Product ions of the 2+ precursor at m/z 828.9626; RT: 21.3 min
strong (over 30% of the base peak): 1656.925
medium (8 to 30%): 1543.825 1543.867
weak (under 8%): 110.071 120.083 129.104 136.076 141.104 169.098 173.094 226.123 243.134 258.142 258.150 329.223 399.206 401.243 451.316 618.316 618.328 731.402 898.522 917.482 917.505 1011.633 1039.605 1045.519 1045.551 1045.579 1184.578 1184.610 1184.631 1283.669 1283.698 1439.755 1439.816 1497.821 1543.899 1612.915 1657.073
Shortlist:
  VTGVVRQWLSRGGEI	good
Formula: C73H121N23O21
Calculated monoisotopic mass: 1655.9107 Da
Mass error: -0.1 ppm
Explained intensity: 56%
Protein: Transforming growth factor beta-1 proprotein (TGFB1, P01137)
Location: 200-214
Organism: Homo sapiens
Order not fixed by the main ion series: V1-G3, V4-R6, S10-I15
Interpreted peaks:
y2-H2O 243.134
b3 258.142
y6 618.316
y7 731.402
y8 917.482
b9 1039.605
y9 1045.551
y10-NH3 1184.610
y11-NH3 1283.698
y13-NH3 1439.755
parent 1656.925

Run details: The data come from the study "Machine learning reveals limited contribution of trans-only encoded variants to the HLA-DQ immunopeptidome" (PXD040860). Species: Homo sapiens. The sample: run type: fraction series; strain: IHW09072; material: HLA-homozygous B lymphoblastoid cells; medium: RPMI with 15% fetal bovine serum and sodium pyruvate; extract: HLA-DQ-bound peptides (SPVL3 antibody affinity eluate); fraction: RP-HPLC fraction 24. The workflow contained no protease digestion step. Acquisition instrument: TripleTOF 5600.